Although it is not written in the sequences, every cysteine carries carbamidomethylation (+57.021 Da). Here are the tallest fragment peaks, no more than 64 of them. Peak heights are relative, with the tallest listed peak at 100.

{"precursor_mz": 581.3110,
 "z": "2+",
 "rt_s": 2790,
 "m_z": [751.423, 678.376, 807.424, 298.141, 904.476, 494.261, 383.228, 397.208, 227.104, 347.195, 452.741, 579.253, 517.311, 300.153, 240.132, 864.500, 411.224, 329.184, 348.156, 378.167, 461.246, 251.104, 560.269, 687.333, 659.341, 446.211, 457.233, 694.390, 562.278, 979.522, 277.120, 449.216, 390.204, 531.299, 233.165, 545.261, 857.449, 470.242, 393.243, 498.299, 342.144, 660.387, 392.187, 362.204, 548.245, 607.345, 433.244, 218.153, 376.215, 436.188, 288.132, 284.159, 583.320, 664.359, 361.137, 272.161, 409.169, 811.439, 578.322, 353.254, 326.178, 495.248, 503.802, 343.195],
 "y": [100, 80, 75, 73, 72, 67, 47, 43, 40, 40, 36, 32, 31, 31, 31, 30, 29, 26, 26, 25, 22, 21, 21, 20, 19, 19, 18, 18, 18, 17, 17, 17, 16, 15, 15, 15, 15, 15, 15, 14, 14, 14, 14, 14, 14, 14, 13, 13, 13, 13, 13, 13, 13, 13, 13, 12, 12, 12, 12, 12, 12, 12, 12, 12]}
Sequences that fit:
1. GSLPEAIFEAK (firm)
Elemental formula: C53H84N12O17; Calculated mass: 1160.6077 Da; Mass error: -0.3 ppm; Observed mass: 1160.607 Da; Residues whose order the peaks leave open: G1-L3, A10-K11
Peak assignments:
678.376 → y6
807.424 → y7
298.141 → int(PEA)
904.476 → y8
494.261 → y4
347.195 → y3
452.741 → y8^2
240.132 → b3-H2O
411.224 → int(LPEA)
329.184 → y3-H2O
348.156 → int(FEA)
687.333 → int(PEAIFE)
390.204 → int(IFE)
607.345 → y5
218.153 → y2

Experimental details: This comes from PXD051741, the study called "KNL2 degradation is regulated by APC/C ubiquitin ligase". Material from Arabidopsis thaliana was analysed. Recorded for this sample: extract: IgG bead affinity purification, in-gel tryptic digest. Proteins were cut into peptides with trypsin. What were the spectra measured on? maXis.